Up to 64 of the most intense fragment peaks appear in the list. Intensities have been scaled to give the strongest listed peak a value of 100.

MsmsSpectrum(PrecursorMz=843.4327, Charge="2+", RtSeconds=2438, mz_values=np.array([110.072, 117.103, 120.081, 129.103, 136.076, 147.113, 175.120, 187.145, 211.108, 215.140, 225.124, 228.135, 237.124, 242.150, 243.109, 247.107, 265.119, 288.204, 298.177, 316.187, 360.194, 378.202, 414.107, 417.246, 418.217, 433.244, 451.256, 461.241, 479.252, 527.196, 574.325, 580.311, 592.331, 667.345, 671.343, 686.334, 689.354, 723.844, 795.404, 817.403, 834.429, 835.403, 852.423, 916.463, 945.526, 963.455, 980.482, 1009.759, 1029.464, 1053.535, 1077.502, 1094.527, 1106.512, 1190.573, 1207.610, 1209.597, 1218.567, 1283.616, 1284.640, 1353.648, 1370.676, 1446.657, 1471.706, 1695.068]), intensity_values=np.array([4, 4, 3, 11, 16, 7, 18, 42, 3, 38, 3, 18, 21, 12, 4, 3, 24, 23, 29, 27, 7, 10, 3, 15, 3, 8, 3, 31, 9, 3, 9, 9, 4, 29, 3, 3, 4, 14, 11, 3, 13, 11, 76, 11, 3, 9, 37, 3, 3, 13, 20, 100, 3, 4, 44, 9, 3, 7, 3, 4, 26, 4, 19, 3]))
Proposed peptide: TLTYLNQGQSYEIR, probability 99%
Molecular formula: C74H116N20O25
Calculated monoisotopic mass: 1684.8420 Da
Precursor mass error: +5.2 ppm
Explained intensity: 80%
Precursor neutral mass: 1684.851 Da
Residues the ladder does not order: T1-L2
Interpreted peaks:
Imm-Y: 136.076
y1: 175.120
a2: 187.145
b2: 215.140
LN internal: 228.135
TY-CO internal: 237.124
NQ internal: 243.109
TY-H2O internal: 247.107
TY internal: 265.119
y2: 288.204
b3-H2O: 298.177
b3: 316.187
LTY-H2O internal: 360.194
LTY internal: 378.202
y3: 417.246
a4: 451.256
b4-H2O: 461.241
b4: 479.252
b5-H2O: 574.325
y4: 580.311
b5: 592.331
y5: 667.345
b6-NH3: 689.354
y6: 795.404
y7-NH3: 835.403
y7: 852.423
y8-NH3: 963.455
y8: 980.482
y9-NH3: 1077.502
y9: 1094.527
y10-NH3: 1190.573
y10: 1207.610
y11-NH3: 1353.648
y11: 1370.676

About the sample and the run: Species sampled: Homo sapiens. The method of fragmentation was HCD.